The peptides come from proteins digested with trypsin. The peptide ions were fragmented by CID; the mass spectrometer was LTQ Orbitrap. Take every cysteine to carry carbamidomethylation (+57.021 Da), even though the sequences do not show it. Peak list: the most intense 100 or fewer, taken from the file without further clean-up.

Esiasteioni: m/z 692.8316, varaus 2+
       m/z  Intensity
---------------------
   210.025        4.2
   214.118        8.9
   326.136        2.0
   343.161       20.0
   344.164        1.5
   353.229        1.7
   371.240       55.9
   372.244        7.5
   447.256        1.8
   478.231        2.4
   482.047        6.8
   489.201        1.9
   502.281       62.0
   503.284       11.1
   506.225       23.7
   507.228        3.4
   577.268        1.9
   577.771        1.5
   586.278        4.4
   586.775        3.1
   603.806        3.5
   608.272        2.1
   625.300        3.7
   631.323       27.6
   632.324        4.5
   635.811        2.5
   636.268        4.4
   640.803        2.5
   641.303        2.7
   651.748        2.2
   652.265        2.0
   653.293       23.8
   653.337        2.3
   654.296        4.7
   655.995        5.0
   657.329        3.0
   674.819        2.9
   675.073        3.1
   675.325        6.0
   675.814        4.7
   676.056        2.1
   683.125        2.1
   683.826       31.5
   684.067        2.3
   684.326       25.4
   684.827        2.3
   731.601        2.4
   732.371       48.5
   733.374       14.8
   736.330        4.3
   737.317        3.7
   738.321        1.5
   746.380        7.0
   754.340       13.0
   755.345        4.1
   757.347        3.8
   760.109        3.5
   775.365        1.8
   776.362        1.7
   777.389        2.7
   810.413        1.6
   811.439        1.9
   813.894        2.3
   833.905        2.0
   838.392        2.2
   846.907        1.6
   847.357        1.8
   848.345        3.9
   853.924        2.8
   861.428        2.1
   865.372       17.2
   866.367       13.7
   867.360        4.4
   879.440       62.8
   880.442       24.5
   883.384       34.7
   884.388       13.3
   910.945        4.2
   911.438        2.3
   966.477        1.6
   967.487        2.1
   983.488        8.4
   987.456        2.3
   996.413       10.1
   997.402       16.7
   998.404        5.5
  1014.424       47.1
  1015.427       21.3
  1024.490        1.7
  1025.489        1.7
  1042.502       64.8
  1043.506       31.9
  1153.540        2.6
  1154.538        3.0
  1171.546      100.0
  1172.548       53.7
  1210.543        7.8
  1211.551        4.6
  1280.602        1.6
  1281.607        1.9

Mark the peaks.
371.240 -> y3 +PVR, 502.281 -> y4 +M, 631.323 -> y5 +E, 732.371 -> y6 +T, 879.440 -> y7 +F, 1042.502 -> y8 +Y, 1171.546 -> y9 +E, 586.278 -> y9^2, 635.811 -> y10^2 +V, 214.118 -> b2 +NV, 343.161 -> b3 +E, 506.225 -> b4 +Y, 653.293 -> b5 +F, 754.340 -> b6 +T, 883.384 -> b7 +E, 1014.424 -> b8 +M, 1210.543 -> b10 +PV, 353.229 -> y3-18, 861.428 -> y7-18, 1024.490 -> y8-18, 1153.540 -> y9-18, 577.268 -> y9-18^2, 326.136 -> b3-17, 489.201 -> b4-17, 636.268 -> b5-17, 736.330 -> b6-18, 737.317 -> b6-17, 865.372 -> b7-18, 996.413 -> b8-18, 997.402 -> b8-17, 478.231 -> a4, 625.300 -> a5, 683.826 -> parent-18^2, 344.164 -> b3 13C, 372.244 -> y3 13C, 503.284 -> y4 13C, 507.228 -> b4 13C, 577.771 -> y9-18^2 13C, 586.775 -> y9^2 13C, 632.324 -> y5 13C, 654.296 -> b5 13C, 684.326 -> parent-18^2 13C, 684.827 -> parent-18^2 13C2, 733.374 -> y6 13C, 738.321 -> b6-17 13C, 755.345 -> b6 13C, 880.442 -> y7 13C, 884.388 -> b7 13C, 998.404 -> b8-17 13C, 1015.427 -> b8 13C, 1025.489 -> y8-18 13C, 1043.506 -> y8 13C, 1154.538 -> y9-18 13C, 1172.548 -> y9 13C, 1211.551 -> b10 13C

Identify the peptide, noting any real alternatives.
NVEYFTEMPVR, firm, 99%

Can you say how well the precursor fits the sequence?
m/z (calc) = 692.8319; error = -0.5 ppm.

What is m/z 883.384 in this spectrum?
For m/z 883.384, the assignment is b7: the first 7 residues (NVEYFTE), charge 1+.

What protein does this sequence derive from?
Alkaline shock response membrane anchor protein AmaP (NCTC8317_02132, A0AB74Q4R5), residues 151 to 161; the same sequence is also encoded elsewhere (other genes: 3).

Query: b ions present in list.
b2, b3, b4, b5, b6, b7, b8 and b10.